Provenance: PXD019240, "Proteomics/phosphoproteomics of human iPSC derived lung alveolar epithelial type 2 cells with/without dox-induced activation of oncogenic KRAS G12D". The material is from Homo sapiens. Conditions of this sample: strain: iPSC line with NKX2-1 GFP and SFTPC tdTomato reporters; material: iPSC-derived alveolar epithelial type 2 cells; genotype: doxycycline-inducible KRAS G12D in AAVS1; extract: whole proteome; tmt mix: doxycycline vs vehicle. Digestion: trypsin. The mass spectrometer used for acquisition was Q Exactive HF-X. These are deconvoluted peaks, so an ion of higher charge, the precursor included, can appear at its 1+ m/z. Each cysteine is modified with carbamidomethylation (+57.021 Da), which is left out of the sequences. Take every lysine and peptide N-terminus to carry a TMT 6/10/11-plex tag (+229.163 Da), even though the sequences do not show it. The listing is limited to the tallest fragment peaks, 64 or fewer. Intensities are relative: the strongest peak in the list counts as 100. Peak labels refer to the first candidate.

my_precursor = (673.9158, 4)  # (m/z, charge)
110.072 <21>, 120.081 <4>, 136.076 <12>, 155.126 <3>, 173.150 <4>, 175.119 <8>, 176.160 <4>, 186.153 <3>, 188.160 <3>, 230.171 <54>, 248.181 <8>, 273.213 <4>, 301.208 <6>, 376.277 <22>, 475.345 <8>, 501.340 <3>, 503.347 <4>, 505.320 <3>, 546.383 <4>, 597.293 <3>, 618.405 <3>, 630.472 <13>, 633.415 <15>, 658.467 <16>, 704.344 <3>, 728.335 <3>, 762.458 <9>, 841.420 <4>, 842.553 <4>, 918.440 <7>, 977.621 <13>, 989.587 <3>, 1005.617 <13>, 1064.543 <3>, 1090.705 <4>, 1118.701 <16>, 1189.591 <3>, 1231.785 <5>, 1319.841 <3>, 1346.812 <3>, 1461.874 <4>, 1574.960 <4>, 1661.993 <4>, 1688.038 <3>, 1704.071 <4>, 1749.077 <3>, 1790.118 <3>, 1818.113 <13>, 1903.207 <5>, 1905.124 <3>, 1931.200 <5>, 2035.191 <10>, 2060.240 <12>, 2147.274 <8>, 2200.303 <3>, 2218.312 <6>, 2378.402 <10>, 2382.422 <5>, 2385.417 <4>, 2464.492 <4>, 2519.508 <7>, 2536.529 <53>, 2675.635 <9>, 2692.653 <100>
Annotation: imm Y (136.076); cleaved tag (230.171); a1 (273.213); b1 (301.208); y1 (376.277); y2 (475.345); y3 (546.383); a2 (630.472); y4 (633.415); b2 (658.467); y5 (762.458); b4 (842.553); a5 (977.621); y7 (989.587); b5 (1005.617); a6 (1090.705); b6 (1118.701); b7 (1231.785); b8 (1346.812); y9 (1461.874); y10 (1574.960); y11 (1688.038); b9 (1704.071); a10 (1790.118); b10 (1818.113); a11 (1903.207); b11 (1931.200); y14 (2035.191); b12 (2060.240); b13 (2147.274); b14-H2O (2200.303); b14 (2218.312); p (2692.653)
Possible peptides: {"AKPSYLIDKNLESAVK": 0.99}
Modifications: only the fixed ones; Molecular formula: C112[13C]16H214N24[15N]4O33; Error: -0.2 ppm; Share of listed intensity explained: 67%; Bonds covered: 14 of 15; Order taken from the database: P3-S4